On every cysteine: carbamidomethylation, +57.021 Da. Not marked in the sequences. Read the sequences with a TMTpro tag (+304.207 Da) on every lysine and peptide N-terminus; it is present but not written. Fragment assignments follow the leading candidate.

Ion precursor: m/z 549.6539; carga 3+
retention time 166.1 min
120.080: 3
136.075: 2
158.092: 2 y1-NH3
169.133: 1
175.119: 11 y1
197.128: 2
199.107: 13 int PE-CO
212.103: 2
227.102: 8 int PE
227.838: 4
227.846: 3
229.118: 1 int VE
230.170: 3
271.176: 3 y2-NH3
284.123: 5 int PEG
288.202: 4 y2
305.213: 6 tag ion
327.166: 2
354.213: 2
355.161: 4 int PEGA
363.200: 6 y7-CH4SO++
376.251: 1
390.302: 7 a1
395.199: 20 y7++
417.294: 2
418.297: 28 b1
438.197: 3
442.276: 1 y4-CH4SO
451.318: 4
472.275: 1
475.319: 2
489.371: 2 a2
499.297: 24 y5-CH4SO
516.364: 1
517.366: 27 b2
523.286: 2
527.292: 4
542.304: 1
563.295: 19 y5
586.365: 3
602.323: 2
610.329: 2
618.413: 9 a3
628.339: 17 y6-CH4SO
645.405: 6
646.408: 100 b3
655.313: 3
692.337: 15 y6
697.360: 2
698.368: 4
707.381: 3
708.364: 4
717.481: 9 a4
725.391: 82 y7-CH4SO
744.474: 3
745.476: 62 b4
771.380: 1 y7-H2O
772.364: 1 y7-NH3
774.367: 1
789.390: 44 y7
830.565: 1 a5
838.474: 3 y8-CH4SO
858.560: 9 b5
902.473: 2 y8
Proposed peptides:
* LVEVIPEGAM(+15.99)LR | 0.99
Mods: oxidation on M10 | Elemental formula: C67[13C]7H128N16[15N]2O21S | Precursor error: +0.1 ppm | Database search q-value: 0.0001 | Protein: Threonylcarbamoyladenosine tRNA methylthiotransferase (CDKAL1, Q5VV42) | Protein positions: 278-289 | Observed mass: 1645.940 Da

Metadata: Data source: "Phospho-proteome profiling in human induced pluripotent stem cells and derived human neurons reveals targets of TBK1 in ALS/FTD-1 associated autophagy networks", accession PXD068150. This one is from Homo sapiens. Proteins were subjected to digestion with trypsin. How were the ions fragmented? By HCD.